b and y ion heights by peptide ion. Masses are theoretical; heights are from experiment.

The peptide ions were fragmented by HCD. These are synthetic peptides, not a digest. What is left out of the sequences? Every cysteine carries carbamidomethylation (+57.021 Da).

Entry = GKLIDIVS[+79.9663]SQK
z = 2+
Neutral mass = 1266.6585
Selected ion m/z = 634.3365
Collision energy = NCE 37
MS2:
147.113   21 (y1)
186.124   100 (b2)
275.171   6 (y2)
299.208   58 (b3)
362.203   9 (y3)
412.292   11 (b4)
527.319   8 (b5)
856.381   4 (y7)
969.465   5 (y8)

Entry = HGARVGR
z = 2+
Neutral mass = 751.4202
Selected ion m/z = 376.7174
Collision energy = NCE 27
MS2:
175.119   74 (y1)
195.088   72 (b2)
232.140   11 (y2)
266.125   9 (b3)
279.677   17 (y5++)
308.188   72 (y6++)
331.209   33 (y3)
422.226   19 (b4)
558.347   19 (y5)
578.316   50 (b6)
615.369   100 (y6)

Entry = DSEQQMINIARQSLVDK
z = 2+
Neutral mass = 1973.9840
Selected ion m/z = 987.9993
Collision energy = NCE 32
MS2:
147.113   35 (y1)
203.066   5 (b2)
262.140   100 (y2)
332.109   15 (b3)
361.208   52 (y3)
460.167   28 (b4)
474.292   14 (y4)
561.324   18 (y5)
588.226   43 (b5)
689.383   9 (y6)
719.266   31 (b6)
751.357   12 (b13++)
758.419   17 (y13++)
822.448   26 (y14++)
832.351   18 (b7)
845.484   20 (y7)
857.433   4 (b15++)
886.970   8 (y15++)
916.521   40 (y8)
930.486   36 (y16++)
946.393   5 (b8)
1029.605   13 (y9)
1059.478   15 (b9)
1143.648   58 (y10)
1256.732   40 (y11)
1286.616   12 (b11)
1387.773   25 (y12)
1501.706   4 (b13)
1515.831   14 (y13)
1614.790   11 (b14)
1713.859   13 (b15)

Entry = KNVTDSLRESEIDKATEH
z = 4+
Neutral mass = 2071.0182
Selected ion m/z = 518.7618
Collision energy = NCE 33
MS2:
156.077   100 (y1)
243.145   4 (b2)
285.119   12 (y2)
293.153   15 (y5++)
342.214   5 (b3)
350.667   8 (y6++)
386.167   17 (y3)
407.209   8 (y7++)
457.204   34 (y4)
457.756   1 (b8++)
505.586   11 (y13+++)
515.246   5 (y9++)
522.278   2 (b9++)
543.929   2 (y14+++)
558.288   5 (b5)
562.960   1 (b15+++)
565.794   5 (b10++)
577.611   8 (y15+++)
585.299   10 (y5)
610.634   7 (y16+++)
630.315   20 (b11++)
648.648   3 (y17+++)
686.857   4 (b12++)
700.326   9 (y6)
714.360   1 (y12++)
744.370   8 (b13++)
757.876   6 (y13++)
813.410   2 (y7)
815.389   9 (y14++)
865.913   22 (y15++)
915.447   1 (y16++)

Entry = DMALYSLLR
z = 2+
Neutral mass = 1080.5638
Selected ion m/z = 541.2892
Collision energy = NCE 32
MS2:
175.119   14 (y1)
247.075   69 (b2)
288.203   4 (y2)
318.112   59 (b3)
326.195   1 (y5++)
382.737   2 (y6++)
401.287   6 (y3)
431.196   5 (b4)
488.319   37 (y4)
651.382   100 (y5)
764.466   57 (y6)
835.504   66 (y7)

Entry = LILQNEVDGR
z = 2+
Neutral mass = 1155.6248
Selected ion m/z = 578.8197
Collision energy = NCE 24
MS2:
227.175   73 (b2)
232.140   17 (y2)
340.259   16 (b3)
347.167   12 (y3)
409.194   8 (y7++)
446.236   14 (y4)
465.736   92 (y8++)
468.318   8 (b4)
522.278   10 (y9++)
575.278   13 (y5)
582.361   3 (b5)
689.321   55 (y6)
711.404   3 (b6)
810.472   2 (b7)
817.380   45 (y7)
925.499   3 (b8)
930.464   100 (y8)
1043.548   3 (y9)

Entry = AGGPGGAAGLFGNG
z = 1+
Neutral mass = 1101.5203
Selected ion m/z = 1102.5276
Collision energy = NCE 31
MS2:
247.104   10 (y3)
283.140   34 (b4)
340.162   28 (b5)
394.172   55 (y4)
397.183   54 (b6)
468.220   100 (b7)
539.257   53 (b8)
564.278   23 (y6)
596.279   49 (b9)
635.315   49 (y7)
706.352   12 (y8)
709.363   71 (b10)
763.373   8 (y9)
856.431   39 (b11)
913.453   12 (b12)
917.448   53 (y11)
974.469   36 (y12)
1027.496   13 (b13)

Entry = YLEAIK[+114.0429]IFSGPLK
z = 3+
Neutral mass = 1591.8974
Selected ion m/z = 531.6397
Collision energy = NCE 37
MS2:
147.113   18 (y1)
260.197   5 (y2)
277.155   41 (b2)
357.250   28 (y3)
406.197   22 (b3)
414.271   43 (y4)
477.234   25 (b4)
501.303   73 (y5)
502.300   23 (y8++)
558.842   8 (y9++)
590.318   8 (b5)
594.361   3 (y10++)
648.372   100 (y6)
761.456   65 (y7)
832.456   3 (b6)
1003.594   22 (y8)
1116.678   4 (y9)
1187.715   3 (y10)

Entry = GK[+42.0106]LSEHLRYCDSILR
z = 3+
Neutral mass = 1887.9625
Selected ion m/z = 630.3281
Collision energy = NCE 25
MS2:
175.119   3 (y1)
228.134   31 (b2)
341.218   8 (b3)
482.272   3 (b8++)
488.319   6 (y4)
541.774   7 (y8++)
563.804   2 (b9++)
598.316   7 (y9++)
643.819   2 (b10++)
666.846   14 (y10++)
694.352   3 (b6)
701.333   6 (b11++)
731.367   8 (y11++)
774.883   72 (y12++)
831.425   100 (y13++)
857.933   3 (b14++)